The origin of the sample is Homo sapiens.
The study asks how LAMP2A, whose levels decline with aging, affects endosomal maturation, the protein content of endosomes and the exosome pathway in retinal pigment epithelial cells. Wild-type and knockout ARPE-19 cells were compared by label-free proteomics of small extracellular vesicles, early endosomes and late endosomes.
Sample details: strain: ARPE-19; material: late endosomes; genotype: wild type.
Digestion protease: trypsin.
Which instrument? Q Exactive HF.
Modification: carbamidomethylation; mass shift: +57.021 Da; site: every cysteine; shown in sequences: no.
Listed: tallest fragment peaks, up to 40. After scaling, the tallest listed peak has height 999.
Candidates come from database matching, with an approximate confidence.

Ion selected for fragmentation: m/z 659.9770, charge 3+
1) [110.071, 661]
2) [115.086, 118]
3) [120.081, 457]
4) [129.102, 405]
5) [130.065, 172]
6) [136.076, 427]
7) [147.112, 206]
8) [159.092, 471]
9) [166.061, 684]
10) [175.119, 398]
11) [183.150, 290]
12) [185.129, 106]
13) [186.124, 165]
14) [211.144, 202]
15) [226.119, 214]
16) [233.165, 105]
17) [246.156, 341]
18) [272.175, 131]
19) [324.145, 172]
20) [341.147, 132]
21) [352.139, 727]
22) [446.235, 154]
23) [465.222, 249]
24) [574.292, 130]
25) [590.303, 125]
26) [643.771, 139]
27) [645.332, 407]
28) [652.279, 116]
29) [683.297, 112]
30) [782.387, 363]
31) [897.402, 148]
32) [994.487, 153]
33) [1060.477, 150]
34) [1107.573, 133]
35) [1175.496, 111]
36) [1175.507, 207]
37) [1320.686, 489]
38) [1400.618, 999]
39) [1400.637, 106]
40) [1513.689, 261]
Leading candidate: (+27.99)-HWILPQDYDHAQAEAR, probability 0.90
Molecular formula: C88H124N26O27 | Monoisotopic mass: 1976.9129 Da | Precursor mass error: -1.9 ppm | Intensity explained: 72% | Bond coverage: 14 of 15 | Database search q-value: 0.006 | Neutral mass: 1976.909 Da | Order not fixed by the main ion series: A13-E14
Assigned peaks:
1) [110.071, 661] (Imm-H)
2) [115.086, 118] (unassigned)
3) [120.081, 457] (unassigned)
4) [129.102, 405] (unassigned)
5) [130.065, 172] (unassigned)
6) [136.076, 427] (Imm-Y)
7) [147.112, 206] (unassigned)
8) [159.092, 471] (Imm-W)
9) [166.061, 684] (b1)
10) [175.119, 398] (y1)
11) [183.150, 290] (internal LP-CO)
12) [185.129, 106] (unassigned)
13) [186.124, 165] (unassigned)
14) [211.144, 202] (internal LP)
15) [226.119, 214] (internal PQ)
16) [233.165, 105] (unassigned)
17) [246.156, 341] (y2)
18) [272.175, 131] (unassigned)
19) [324.145, 172] (a2)
20) [341.147, 132] (internal PQD)
21) [352.139, 727] (b2)
22) [446.235, 154] (y4)
23) [465.222, 249] (b3)
24) [574.292, 130] (y5)
25) [590.303, 125] (unassigned)
26) [643.771, 139] (y11-NH3++)
27) [645.332, 407] (y6)
28) [652.279, 116] (y11++)
29) [683.297, 112] (unassigned)
30) [782.387, 363] (y7)
31) [897.402, 148] (y8)
32) [994.487, 153] (unassigned)
33) [1060.477, 150] (y9)
34) [1107.573, 133] (unassigned)
35) [1175.496, 111] (unassigned)
36) [1175.507, 207] (y10)
37) [1320.686, 489] (unassigned)
38) [1400.618, 999] (y12)
39) [1400.637, 106] (unassigned)
40) [1513.689, 261] (y13)